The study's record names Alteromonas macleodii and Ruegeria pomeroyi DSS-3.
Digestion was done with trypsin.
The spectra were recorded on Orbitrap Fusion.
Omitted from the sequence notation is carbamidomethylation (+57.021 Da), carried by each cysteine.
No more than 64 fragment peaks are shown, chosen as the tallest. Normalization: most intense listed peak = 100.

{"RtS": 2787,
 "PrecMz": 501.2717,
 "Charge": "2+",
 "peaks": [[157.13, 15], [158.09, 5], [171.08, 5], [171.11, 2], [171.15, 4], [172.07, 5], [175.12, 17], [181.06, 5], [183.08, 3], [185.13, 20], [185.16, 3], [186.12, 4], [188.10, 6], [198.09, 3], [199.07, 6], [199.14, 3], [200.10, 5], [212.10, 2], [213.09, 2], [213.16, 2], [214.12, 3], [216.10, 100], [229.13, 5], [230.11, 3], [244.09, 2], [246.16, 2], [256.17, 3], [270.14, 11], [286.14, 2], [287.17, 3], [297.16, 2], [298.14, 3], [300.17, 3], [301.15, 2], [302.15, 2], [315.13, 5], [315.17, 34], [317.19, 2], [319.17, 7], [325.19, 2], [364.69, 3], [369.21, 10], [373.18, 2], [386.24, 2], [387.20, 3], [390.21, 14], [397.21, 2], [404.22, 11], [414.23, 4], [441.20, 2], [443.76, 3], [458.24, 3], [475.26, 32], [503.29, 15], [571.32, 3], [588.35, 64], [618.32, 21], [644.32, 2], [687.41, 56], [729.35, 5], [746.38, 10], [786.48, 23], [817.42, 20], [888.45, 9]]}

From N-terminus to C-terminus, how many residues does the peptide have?
It contains 10 residues.

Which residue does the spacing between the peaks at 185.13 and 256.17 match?
Gap: 71.04 | Match: alanine (A) | Residue mass: 71.04

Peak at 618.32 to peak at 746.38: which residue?
Here the gap is 128.06, a match for glutamine (Q) with its residue mass of 128.06.

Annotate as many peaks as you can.
y1 (175.12); y3 (319.17); y4 (390.21); y5 (503.29); y6 (618.32); y7 (746.38); y8 (817.42); y9 (888.45); b2 (185.13); b3 (256.17); y1-NH3 (158.09); y3-NH3 (302.15); y4-NH3 (373.18); y6-NH3++ (301.15); y7-NH3 (729.35); y7-H2O++ (364.69); a2 (157.13); int. AGS-H2O (198.09); int. AGS (216.10); int. AQD (315.13)

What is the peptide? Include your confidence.
LAAQDIAGSR (confidence 99%)

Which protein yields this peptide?
Argininosuccinate lyase (argH, Q5LXC0, Ruegeria pomeroyi), residues 35 to 44.

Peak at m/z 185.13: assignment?
You are looking at b2 at m/z 185.13, which corresponds to the first 2 residues (LA), charge 1+.

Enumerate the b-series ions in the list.
b2 and b3.